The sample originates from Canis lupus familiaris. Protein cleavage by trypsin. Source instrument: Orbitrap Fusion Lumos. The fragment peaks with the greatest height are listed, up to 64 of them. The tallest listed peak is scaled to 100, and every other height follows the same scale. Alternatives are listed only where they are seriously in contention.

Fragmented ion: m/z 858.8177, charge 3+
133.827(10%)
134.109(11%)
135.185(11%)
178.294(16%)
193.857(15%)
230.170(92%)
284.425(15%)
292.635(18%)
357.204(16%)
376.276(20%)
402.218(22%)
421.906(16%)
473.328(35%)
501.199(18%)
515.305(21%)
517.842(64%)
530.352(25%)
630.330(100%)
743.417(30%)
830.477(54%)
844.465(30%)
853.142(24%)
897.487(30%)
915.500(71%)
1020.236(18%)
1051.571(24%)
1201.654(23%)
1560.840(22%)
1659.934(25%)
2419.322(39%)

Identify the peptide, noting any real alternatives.
(tmt)-GDLDLTAPNLEGDFK(tmt)GPK(tmt), 0.99

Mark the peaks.
cleaved tag at 230.170, y1+ at 376.276, b2+ at 402.218, y2+ at 473.328, b3+ at 515.305, y5++ at 517.842, y3+ at 530.352, b4+ at 630.330, b5+ at 743.417, y11++ at 830.477, b6+ at 844.465, p-NH3+++ at 853.142, b7-H2O+ at 897.487, b7+ at 915.500, b16++ at 1051.571, y11+ at 1659.934

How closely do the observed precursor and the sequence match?
Computed m/z 858.8176, giving +0.1 ppm error.

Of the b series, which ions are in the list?
b2, b3, b4, b5, b6, b7 and b16.